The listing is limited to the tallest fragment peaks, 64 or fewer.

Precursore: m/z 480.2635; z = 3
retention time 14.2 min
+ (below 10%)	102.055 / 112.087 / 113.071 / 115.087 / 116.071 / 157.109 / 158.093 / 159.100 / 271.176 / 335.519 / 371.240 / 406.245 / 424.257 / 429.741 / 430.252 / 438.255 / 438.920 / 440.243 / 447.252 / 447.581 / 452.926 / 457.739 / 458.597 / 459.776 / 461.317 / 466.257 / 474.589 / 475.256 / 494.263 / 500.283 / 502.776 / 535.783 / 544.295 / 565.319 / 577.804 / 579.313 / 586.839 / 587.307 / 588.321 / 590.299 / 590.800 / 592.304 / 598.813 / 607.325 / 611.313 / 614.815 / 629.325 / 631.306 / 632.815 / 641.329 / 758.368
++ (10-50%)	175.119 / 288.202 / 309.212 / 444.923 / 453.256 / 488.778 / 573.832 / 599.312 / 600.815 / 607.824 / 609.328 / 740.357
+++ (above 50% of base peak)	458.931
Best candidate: [TMTpro]-RREEEM[Oxidation]IR
Posterior probability: 0.99
Modified residues: a TMTpro tag on the N-terminus and oxidation on M6 | Monoisotopic mass: 1437.7683 Da | Organism: Homo sapiens
Annotated peaks: 458.931 [p-64(3+)], 175.119 [y(1)], 288.202 [y(2)], 309.212 [b(2)(2+)], 758.368 [y(6)-64], 371.240 [y(3)-64], 500.283 [y(4)-64], 502.776 [b(5)(2+)], 474.589 [p-17(3+)], 112.087 [imm. R-17], 629.325 [y(5)-64], 158.093 [y(1)-17], 494.263 [b(5)-17(2+)], 438.255 [b(4)(2+)], 271.176 [y(2)-17], 157.109 [y(1)-18], 102.055 [imm. E], 429.741 [b(4)-17(2+)], 461.317 [b(1)]

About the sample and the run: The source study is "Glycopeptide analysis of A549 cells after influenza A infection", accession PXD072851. Sample details: organism: Homo sapiens; influenza A virus; strain: A549; material: cells; fraction: F14. The protein sample was treated with trypsin for digestion. Fragmentation type: HCD.